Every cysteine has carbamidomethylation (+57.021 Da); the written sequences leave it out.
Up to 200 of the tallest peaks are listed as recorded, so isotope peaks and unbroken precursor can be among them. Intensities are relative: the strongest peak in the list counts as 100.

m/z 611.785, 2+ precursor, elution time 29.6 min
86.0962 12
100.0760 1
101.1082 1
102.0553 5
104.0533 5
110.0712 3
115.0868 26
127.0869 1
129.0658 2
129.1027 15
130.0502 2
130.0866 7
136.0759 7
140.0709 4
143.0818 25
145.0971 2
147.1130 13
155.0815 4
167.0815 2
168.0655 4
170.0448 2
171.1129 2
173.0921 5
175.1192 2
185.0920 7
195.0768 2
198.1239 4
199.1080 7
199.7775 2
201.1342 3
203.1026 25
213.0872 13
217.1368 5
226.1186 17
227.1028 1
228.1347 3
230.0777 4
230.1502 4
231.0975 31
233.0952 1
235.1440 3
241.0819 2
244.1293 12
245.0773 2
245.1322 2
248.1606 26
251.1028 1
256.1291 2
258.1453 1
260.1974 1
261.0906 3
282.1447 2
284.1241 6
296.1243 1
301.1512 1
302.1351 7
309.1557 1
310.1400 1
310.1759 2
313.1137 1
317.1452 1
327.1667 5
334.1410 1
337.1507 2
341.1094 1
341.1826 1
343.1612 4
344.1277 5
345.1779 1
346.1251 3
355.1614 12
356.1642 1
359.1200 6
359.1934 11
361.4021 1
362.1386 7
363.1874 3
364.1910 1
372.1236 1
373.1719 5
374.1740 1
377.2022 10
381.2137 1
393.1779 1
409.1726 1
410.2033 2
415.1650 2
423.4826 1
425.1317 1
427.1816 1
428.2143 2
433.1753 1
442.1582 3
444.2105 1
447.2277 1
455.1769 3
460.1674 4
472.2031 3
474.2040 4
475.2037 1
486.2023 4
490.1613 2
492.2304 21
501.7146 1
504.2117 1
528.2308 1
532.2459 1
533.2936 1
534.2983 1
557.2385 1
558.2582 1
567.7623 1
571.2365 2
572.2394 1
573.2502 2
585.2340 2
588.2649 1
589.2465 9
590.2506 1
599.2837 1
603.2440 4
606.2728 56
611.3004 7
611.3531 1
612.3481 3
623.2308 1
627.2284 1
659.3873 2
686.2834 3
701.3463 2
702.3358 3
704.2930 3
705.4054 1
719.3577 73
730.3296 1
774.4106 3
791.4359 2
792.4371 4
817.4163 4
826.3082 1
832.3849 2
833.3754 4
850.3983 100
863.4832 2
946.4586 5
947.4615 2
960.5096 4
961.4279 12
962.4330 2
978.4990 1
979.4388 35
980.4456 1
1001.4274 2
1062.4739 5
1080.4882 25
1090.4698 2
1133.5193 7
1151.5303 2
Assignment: AATEMLNDETK
Confidence: 99%
PTMs: none
Formula: C49H83N13O21S
Share of listed intensity explained: 80%
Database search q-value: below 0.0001
From protein: Paraslipin (FUT82_15250, A0A0B7GXI6)
Position in protein: 303-313
Observed mass: 1221.555 Da
Order not fixed by the main ion series: none
What each peak is: {"86.10": "immonium L/I", "101.11": "immonium K", "102.06": "immonium E", "104.05": "immonium M", "115.09": "a2", "129.10": "y1-18", "130.09": "y1-17", "143.08": "b2", "145.10": "AT-28 internal", "147.11": "y1", "155.08": "AT-18 internal", "173.09": "AT internal", "203.10": "TE-28 internal", "213.09": "TE-18 internal", "217.14": "ML-28 internal", "226.12": "b3-18", "228.13": "LN internal", "230.08": "ND internal", "230.15": "y2-18", "231.10": "TE internal", "233.10": "EM-28 internal", "244.13": "b3", "245.08": "DE internal", "245.13": "ML internal", "248.16": "y2", "261.09": "EM internal", "284.12": "ATE-18 internal", "302.14": "ATE internal", "341.11": "NDE-18 internal", "343.16": "LND internal", "344.13": "TEM-18 internal", "345.18": "a4", "346.13": "DET internal", "355.16": "b4-18", "356.16": "EML-18 internal", "359.12": "NDE internal", "359.19": "y3-18", "362.14": "TEM internal", "373.17": "b4", "374.17": "EML internal", "377.20": "y3", "433.18": "ATEM internal", "460.17": "NDET internal", "472.20": "LNDE internal", "474.20": "MLND internal", "475.20": "MLND internal 13C", "486.20": "b5-18", "492.23": "y4", "504.21": "b5", "588.26": "y5-18", "589.25": "y5-17", "590.25": "y5-17 13C", "599.28": "b6-18", "606.27": "y5", "701.35": "y6-18", "702.34": "y6-17", "719.36": "y6", "832.38": "y7-18", "833.38": "y7-17", "850.40": "y7", "961.43": "y8-18", "962.43": "y8-18 13C", "979.44": "y8", "980.45": "y8 13C", "1062.47": "y9-18", "1080.49": "y9", "1133.52": "y10-18", "1151.53": "y10"}

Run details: Recorded for this sample: organism: Treponema phagedenis; material: cell pellet. The protease used was trypsin. Acquired on Q Exactive.